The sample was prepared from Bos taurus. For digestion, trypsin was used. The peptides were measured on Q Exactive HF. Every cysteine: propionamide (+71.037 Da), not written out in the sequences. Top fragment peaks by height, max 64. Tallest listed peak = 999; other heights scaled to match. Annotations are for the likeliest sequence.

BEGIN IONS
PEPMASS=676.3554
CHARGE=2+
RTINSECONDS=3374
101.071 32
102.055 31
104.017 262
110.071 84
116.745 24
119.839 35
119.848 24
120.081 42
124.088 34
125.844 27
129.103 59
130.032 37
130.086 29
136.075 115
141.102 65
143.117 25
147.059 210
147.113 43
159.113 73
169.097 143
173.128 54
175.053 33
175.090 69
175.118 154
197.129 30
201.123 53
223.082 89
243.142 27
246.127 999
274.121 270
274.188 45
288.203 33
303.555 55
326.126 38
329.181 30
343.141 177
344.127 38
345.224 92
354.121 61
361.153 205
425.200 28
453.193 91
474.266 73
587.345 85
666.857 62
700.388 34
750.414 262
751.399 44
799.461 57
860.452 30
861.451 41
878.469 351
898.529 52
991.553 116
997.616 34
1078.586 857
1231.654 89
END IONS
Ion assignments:
101.071 → Q immonium
102.055 → E immonium
136.075 → Y immonium
147.059 → a1
173.128 → internal SI-CO
175.118 → y1
201.123 → internal SI
246.127 → a2
274.121 → b2
274.188 → y2
329.181 → internal SIQ
343.141 → b3-H2O
345.224 → y3
361.153 → b3
474.266 → y4
587.345 → y5
750.414 → y6
860.452 → y7-H2O
861.451 → y7-NH3
878.469 → y7
991.553 → y8
1078.586 → y9
Candidate: CVSIQYLEAVR
Assignment confidence: confident
Modified residues: only the fixed ones
Molecular formula: C59H98N16O18S
Calculated mass: 1350.6966 Da
Mass error: -0.2 ppm
Bond coverage: 9 of 10
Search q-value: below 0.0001
Taxon: Bos taurus
Order not shown by the fragments: C1-V2